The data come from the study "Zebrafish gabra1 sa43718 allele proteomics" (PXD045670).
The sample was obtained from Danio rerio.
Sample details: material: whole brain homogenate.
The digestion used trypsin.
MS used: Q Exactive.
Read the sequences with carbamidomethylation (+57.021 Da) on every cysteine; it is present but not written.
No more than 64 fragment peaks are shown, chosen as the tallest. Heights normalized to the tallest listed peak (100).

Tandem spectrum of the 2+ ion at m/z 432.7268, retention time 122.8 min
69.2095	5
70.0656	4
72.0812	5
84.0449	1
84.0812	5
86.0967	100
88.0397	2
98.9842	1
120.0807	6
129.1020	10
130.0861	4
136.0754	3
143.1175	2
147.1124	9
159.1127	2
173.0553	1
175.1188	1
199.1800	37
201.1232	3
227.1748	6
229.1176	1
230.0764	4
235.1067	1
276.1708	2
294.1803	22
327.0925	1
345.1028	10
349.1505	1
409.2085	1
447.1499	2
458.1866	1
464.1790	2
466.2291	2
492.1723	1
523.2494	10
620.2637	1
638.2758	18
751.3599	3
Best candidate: LLDGGDFK
How sure: confident
Competing matches: none
Chemical formula: C39H61N9O13
Bonds covered: 7 of 7
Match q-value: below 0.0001
Assigned peaks:
- y1+, 147.1124
- y2+, 294.1803
- y3+, 409.2085
- y4+, 466.2291
- y5+, 523.2494
- y6+, 638.2758
- y7+, 751.3599
- b2+, 227.1748
- y1-H2O+, 129.1020
- y1-NH3+, 130.0861
- y2-H2O+, 276.1708
- y6-H2O+, 620.2637
- a2+, 199.1800
- internal DG, 173.0553
- internal LD-CO, 201.1232
- internal LD, 229.1176
- internal DGG, 230.0764
- internal DGGD, 345.1028
- Imm-K-NH3, 84.0812
- Imm-L/I, 86.0967
- Imm-D, 88.0397
- Imm-F, 120.0807